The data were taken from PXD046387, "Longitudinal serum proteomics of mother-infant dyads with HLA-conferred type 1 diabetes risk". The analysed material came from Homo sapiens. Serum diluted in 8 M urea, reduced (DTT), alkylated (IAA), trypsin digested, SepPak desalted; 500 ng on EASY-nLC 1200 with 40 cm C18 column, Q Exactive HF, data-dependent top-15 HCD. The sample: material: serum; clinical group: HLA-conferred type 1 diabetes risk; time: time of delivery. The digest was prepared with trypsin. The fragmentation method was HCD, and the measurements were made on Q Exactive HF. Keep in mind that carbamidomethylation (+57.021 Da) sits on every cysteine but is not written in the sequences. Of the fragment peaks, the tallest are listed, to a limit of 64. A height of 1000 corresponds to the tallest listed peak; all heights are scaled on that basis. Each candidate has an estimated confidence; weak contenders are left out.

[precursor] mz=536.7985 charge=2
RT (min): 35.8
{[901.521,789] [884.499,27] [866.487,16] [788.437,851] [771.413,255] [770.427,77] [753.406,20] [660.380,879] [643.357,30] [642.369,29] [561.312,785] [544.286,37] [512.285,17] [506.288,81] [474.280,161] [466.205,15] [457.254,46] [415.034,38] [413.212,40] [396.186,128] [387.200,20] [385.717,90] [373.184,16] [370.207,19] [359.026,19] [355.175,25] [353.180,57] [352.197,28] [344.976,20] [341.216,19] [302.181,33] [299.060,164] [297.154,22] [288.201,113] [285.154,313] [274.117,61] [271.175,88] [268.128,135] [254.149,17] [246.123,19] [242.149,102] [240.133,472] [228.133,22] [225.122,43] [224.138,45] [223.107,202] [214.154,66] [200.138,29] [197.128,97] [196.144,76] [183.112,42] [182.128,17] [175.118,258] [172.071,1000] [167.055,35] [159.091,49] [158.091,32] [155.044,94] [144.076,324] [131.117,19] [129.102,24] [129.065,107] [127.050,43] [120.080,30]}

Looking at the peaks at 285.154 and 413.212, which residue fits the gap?
The spacing of 128.058 matches glutamine (Q), whose residue mass is 128.059.

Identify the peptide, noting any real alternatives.
[Carbamyl]-QIQVSWLR - 0.85

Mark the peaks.
144.076 → a1
158.091 → y1-NH3
159.091 → imm W
172.071 → b1
175.118 → y1
200.138 → int(QV-CO)
214.154 → int(IQ-CO)
228.133 → int(QV)
242.149 → int(IQ)
246.123 → int(SW-CO)
268.128 → b2-NH3
271.175 → y2-NH3
274.117 → int(SW)
285.154 → b2
288.201 → y2
341.216 → int(IQV)
355.175 → int(VSW-H2O)
373.184 → int(VSW)
385.717 → y6-H2O++
387.200 → int(SWL)
396.186 → b3-NH3
413.212 → b3
457.254 → y3-NH3
474.280 → y3
512.285 → b4
544.286 → y4-NH3
561.312 → y4
642.369 → y5-H2O
643.357 → y5-NH3
660.380 → y5
770.427 → y6-H2O
771.413 → y6-NH3
788.437 → y6
884.499 → y7-NH3
901.521 → y7

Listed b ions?
b1, b2, b3 and b4.

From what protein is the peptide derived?
Immunoglobulin heavy constant mu (IGHM, P01871), residues 143 to 150.

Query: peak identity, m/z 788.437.
Ion: y6. m/z: 788.437. Corresponds to the last 6 residues (QVSWLR), charge 1+.